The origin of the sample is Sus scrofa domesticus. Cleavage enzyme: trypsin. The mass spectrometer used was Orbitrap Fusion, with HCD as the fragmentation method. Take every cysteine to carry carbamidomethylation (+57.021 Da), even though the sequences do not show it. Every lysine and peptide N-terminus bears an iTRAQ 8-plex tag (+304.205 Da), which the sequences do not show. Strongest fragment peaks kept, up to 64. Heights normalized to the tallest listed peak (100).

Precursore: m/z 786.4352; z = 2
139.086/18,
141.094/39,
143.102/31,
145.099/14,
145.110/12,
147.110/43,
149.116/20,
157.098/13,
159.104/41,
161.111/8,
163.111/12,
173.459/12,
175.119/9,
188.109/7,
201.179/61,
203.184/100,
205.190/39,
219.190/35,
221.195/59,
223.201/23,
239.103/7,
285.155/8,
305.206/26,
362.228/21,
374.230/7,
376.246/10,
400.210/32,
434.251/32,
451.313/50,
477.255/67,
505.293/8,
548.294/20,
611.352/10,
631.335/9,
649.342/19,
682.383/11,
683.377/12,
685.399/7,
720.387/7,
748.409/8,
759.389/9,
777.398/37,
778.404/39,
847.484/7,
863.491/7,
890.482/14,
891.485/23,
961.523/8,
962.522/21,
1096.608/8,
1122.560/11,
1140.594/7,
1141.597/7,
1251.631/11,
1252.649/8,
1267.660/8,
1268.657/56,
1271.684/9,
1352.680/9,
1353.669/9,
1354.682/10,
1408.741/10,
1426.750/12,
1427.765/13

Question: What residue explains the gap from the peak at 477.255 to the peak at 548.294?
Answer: The spacing comes out at 71.039. That corresponds to alanine (A), residue mass 71.037.

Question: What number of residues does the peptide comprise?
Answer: It has 9 residues.

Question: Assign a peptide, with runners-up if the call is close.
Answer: GDATQLACK (secure, 99%)

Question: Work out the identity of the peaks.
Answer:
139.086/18 [none],
141.094/39 [none],
143.102/31 [none],
145.099/14 [none],
145.110/12 [none],
147.110/43 [none],
149.116/20 [none],
157.098/13 [none],
159.104/41 [none],
161.111/8 [none],
163.111/12 [none],
173.459/12 [none],
175.119/9 [none],
188.109/7 [none],
201.179/61 [none],
203.184/100 [none],
205.190/39 [none],
219.190/35 [none],
221.195/59 [none],
223.201/23 [none],
239.103/7 [none],
285.155/8 [none],
305.206/26 [none],
362.228/21 [b1],
374.230/7 [none],
376.246/10 [none],
400.210/32 [none],
434.251/32 [none],
451.313/50 [y1],
477.255/67 [b2],
505.293/8 [none],
548.294/20 [b3],
611.352/10 [y2],
631.335/9 [b4-H2O],
649.342/19 [b4],
682.383/11 [y3],
683.377/12 [none],
685.399/7 [none],
720.387/7 [none],
748.409/8 [none],
759.389/9 [b5-H2O],
777.398/37 [b5],
778.404/39 [none],
847.484/7 [none],
863.491/7 [none],
890.482/14 [b6],
891.485/23 [none],
961.523/8 [b7],
962.522/21 [none],
1096.608/8 [none],
1122.560/11 [none],
1140.594/7 [none],
1141.597/7 [none],
1251.631/11 [none],
1252.649/8 [none],
1267.660/8 [none],
1268.657/56 [none],
1271.684/9 [none],
1352.680/9 [none],
1353.669/9 [none],
1354.682/10 [none],
1408.741/10 [none],
1426.750/12 [none],
1427.765/13 [none]